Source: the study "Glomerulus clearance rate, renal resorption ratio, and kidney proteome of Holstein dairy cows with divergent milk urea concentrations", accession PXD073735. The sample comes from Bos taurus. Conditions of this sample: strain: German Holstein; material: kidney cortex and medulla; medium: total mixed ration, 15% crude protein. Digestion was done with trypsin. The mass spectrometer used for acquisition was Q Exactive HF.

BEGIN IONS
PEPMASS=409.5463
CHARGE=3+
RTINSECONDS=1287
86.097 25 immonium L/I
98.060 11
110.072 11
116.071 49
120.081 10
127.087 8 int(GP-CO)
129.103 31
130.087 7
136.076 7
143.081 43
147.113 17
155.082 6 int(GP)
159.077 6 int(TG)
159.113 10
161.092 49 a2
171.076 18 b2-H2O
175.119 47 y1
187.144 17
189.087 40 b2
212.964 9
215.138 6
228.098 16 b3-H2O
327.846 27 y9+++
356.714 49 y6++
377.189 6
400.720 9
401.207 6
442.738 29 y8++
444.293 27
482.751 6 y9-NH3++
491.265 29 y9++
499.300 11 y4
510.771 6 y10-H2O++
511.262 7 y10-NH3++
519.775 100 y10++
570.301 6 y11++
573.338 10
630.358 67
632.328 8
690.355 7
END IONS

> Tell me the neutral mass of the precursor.
That works out to 1225.617 Da: (m/z − 1.00728) × 3.

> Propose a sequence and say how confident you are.
STGPGDGRPNLR
Confidence in the match: 0.99